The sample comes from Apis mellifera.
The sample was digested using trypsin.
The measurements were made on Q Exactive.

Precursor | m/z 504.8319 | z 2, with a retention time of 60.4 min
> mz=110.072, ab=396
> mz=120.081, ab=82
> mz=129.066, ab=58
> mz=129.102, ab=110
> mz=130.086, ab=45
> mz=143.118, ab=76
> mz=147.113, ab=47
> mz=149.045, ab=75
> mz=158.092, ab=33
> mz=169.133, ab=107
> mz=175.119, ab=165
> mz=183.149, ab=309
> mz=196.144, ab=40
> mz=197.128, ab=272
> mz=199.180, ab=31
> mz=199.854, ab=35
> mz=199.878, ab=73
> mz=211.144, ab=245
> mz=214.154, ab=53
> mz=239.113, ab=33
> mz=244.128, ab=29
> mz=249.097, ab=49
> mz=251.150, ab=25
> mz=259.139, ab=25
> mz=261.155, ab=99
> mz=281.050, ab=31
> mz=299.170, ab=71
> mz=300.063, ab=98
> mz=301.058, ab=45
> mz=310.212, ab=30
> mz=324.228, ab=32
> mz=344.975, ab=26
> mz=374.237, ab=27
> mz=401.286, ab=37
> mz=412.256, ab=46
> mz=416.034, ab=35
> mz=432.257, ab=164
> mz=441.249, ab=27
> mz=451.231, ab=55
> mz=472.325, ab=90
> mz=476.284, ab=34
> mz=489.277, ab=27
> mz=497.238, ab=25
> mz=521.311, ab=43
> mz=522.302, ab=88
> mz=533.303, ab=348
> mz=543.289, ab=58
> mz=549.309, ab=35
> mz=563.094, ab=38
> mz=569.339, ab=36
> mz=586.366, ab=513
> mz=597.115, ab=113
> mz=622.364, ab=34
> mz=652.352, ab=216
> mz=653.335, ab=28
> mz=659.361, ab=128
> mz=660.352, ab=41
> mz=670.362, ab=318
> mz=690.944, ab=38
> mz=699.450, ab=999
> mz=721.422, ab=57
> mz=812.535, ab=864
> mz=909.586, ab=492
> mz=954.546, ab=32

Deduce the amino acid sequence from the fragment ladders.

The 2+ precursor at m/z 504.8319 corresponds to a neutral mass of 1007.649 Da.

From the C-terminus, the y series, with water plus one proton (19.018) as its origin:
y1 175.119: +156.101 = R
y3 401.286: +226.167 = maybe L/I + L/I
y4 472.325: +71.039 = A
y5 586.366: +114.041 = N
y6 699.450: +113.084 = L/I
y7 812.535: +113.085 = L/I
y8 909.586: +97.051 = P
What is left from the last y ion to MH+: 99.07 = V

b series from the N-terminal end, starting value H+ (1.007):
b2 197.128: +196.121 = possibly P + V
b3 310.212: +113.084 = L/I

Partial sequence: VPLLNA<226.167>R. Any L could be I.

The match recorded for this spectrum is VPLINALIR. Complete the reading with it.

The gap of 226.167 is LI, calculated 226.168.
Its calculated mass is 1007.649 Da, and the precursor gives 1007.649.

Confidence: near certain
Marked peaks:
158.092,y1-NH3
169.133,a2
175.119,y1
183.149,internal PL-CO
197.128,b2
211.144,internal PL
310.212,b3
324.228,internal PLI
401.286,y3
472.325,y4
569.339,y5-NH3
586.366,y5
699.450,y6
812.535,y7
909.586,y8
Probably mixed in: QIGIQHIVTFINK (3+), giving y1 147.113, y2 261.155, b3 299.170, y3 374.237, b4 412.256, y4 521.311, y6 721.422